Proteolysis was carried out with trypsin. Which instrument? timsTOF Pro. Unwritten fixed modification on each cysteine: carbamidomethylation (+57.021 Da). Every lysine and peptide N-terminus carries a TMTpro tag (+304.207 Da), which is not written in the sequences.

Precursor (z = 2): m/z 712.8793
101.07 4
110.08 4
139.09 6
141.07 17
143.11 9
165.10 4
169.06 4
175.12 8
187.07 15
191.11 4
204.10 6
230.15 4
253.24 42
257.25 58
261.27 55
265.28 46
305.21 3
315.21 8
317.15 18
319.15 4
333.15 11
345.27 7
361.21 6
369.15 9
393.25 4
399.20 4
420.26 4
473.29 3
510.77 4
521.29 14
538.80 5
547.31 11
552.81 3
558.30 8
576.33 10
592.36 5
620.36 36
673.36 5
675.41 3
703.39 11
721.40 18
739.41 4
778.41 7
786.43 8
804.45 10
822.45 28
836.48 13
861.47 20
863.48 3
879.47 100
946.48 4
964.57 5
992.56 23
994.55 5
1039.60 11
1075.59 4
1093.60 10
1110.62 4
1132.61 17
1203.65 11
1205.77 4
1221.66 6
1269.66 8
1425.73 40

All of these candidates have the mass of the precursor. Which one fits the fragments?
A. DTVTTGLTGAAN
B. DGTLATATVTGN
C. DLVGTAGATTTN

Final answer: A, DTVTTGLTGAAN. The number of matched b and y ions is 8 for A, 1 for B and 0 for C.

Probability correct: 99%
Ion assignments: 521.29: b2, 620.36: b3, 721.40: b4, 822.45: b5, 879.47: b6, 992.56: b7, 1093.60: b8, 1221.66: b10, 187.07: y2-NH3, 703.39: b4-H2O, 804.45: b5-H2O, 861.47: b6-H2O, 1075.59: b8-H2O, 1132.61: b9-H2O, 1203.65: b10-H2O, 592.36: a3, 305.21: whole tag